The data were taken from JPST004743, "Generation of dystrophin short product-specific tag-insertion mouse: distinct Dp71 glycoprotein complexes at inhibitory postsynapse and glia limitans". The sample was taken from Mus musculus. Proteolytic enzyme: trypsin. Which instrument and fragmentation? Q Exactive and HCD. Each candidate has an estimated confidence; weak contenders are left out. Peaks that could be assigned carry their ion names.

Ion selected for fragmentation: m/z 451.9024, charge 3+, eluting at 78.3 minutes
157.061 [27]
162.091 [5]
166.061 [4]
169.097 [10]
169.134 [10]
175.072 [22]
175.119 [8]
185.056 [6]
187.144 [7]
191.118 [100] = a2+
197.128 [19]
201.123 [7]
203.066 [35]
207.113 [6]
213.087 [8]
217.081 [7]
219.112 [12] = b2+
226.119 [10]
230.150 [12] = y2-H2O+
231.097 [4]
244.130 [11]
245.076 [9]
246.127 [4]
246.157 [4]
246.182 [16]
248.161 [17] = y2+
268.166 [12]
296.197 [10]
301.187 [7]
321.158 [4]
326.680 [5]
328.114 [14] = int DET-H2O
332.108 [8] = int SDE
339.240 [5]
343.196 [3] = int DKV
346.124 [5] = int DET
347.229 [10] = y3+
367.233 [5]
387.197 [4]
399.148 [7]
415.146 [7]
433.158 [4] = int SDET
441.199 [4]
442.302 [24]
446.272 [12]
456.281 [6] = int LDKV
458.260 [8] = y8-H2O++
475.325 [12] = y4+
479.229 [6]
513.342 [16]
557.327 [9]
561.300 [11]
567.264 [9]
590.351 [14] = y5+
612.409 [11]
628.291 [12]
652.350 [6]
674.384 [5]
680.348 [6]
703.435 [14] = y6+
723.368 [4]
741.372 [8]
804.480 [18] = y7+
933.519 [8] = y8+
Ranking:
1. AFSDETLDKVTK [0.99]
Formula: C59H96N14O22; Theoretical neutral mass: 1352.6824 Da; Precursor mass error: +2.2 ppm; Bond coverage: 8 of 11; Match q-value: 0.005; Observed mass: 1352.685 Da; Order not fixed by the main ion series: A1-F2, S3-D4, T11-K12